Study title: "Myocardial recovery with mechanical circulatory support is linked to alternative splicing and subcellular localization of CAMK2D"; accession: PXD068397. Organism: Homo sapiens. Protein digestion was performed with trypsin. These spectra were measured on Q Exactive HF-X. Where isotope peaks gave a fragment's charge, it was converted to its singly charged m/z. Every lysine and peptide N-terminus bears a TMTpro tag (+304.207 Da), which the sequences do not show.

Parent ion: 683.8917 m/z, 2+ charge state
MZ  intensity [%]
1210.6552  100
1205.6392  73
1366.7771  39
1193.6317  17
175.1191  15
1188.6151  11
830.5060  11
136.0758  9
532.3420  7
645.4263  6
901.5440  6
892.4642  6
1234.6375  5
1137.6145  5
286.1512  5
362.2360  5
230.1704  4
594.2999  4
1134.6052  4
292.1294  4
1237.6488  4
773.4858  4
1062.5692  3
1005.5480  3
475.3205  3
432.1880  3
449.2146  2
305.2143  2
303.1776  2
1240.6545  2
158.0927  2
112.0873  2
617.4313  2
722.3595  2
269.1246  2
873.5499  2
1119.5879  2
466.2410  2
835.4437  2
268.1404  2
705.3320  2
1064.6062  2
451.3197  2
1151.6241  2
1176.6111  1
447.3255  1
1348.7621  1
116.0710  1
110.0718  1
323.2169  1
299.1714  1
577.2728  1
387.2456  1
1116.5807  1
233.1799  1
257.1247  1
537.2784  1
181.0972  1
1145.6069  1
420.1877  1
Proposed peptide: GLGLQGAYRGA [very high, 99%]
Modified residues: only the fixed ones
Monoisotopic mass: 1365.7689 Da
Precursor mass error: -0.1 ppm
From protein: Nebulin-related-anchoring protein (NRAP, Q86VF7)
Species: Homo sapiens
Precursor neutral mass: 1365.769 Da
Order taken from the database: R9-A11
Peak identities: 1366.7771: precursor, 830.5060: b6, 136.0758: imm. Y, 532.3420: b3, 645.4263: b4, 901.5440: b7, 892.4642: y9, 286.1512: y3-NH3, 362.2360: b1, 594.2999: y6, 292.1294: internal GAY, 773.4858: b5, 1005.5480: y10, 475.3205: b2, 449.2146: y4-NH3, 305.2143: cleaved tag, 303.1776: y3, 112.0873: imm. R-NH3, 617.4313: a4, 722.3595: y7, 873.5499: a7, 466.2410: y4, 835.4437: y8, 705.3320: y7-NH3, 1064.6062: b8, 447.3255: a2, 299.1714: internal GLQ, 577.2728: y6-NH3, 257.1247: internal QGA, 537.2784: y5, 420.1877: internal QGAY